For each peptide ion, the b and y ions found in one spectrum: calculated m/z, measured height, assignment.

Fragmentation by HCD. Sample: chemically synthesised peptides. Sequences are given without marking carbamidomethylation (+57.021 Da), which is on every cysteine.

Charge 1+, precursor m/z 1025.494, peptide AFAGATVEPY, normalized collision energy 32
182.081   0.33 y1
219.113   0.26 b2
279.134   1.00 y2
290.150   0.19 b3
347.171   0.41 b4
418.208   0.23 b5
519.256   0.31 b6
618.325   0.13 b7
747.367   0.08 b8

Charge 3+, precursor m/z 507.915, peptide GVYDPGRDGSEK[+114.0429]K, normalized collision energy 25
147.113   0.01 y1
157.097   0.11 b2
320.160   0.02 b3
389.251   0.01 y2
435.187   0.03 b4
495.752   0.01 y8^2
544.278   0.93 y9^2
601.792   0.23 y10^2
662.347   0.03 y5
683.323   1.00 y11^2
777.374   0.01 y6

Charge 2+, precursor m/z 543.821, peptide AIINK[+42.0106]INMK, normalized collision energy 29
147.113   0.07 y1
185.128   0.46 b2
278.153   0.06 y2
298.213   0.06 b3
392.196   0.22 y3
395.218   0.06 y6^2
412.255   0.03 b4
451.760   0.31 y7^2
505.280   0.24 y4
508.302   0.02 y8^2
582.361   0.05 b5
675.386   0.27 y5
789.429   0.89 y6
902.513   1.00 y7
1015.597   0.01 y8

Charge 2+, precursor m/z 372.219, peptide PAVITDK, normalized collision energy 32
147.113   0.50 y1
169.097   0.89 b2
262.140   0.55 y2
268.166   0.42 b3
363.187   1.00 y3
381.250   0.04 b4
476.271   0.42 y4
575.340   0.37 y5
646.377   0.60 y6

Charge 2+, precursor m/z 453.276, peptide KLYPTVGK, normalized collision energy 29
147.113   0.19 y1
204.134   0.35 y2
242.186   0.14 b2
303.203   0.18 y3
404.250   0.11 y4
501.303   0.89 y5
502.302   0.18 b4
603.350   0.04 b5
664.366   1.00 y6
702.419   0.07 b6
759.440   0.07 b7
777.451   0.54 y7

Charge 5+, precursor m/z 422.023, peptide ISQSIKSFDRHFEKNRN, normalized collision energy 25
133.061   0.22 y1
201.123   0.03 b2
367.528   0.03 y8^3
403.205   0.05 y3
404.209   0.05 y6^2
472.738   0.12 y7^2
483.904   0.05 y11^3
526.603   0.16 y12^3
531.300   0.06 y4
550.789   0.03 y8^2
564.297   0.08 y13^3
593.308   1.00 y14^3
608.302   0.03 y9^2
635.994   0.03 y15^3
660.342   0.02 y5
681.837   0.03 y10^2
725.353   0.11 y11^2
789.400   0.06 y12^2

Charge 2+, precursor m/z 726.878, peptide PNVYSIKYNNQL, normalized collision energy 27
132.102   0.01 y1
212.103   1.00 b2
260.160   0.06 y2
311.171   0.84 b3
374.203   0.04 y3
474.235   0.24 b4
488.246   0.04 y4
561.267   0.15 b5
597.301   0.08 b10^2
651.310   0.08 y5
661.330   0.14 b11^2
674.351   0.14 b6
779.405   0.31 y6
892.489   0.14 y7
965.509   0.08 b8
979.521   0.36 y8
1079.552   0.06 b9
1142.584   0.48 y9
1193.595   0.09 b10
1241.652   0.18 y10
1355.695   0.06 y11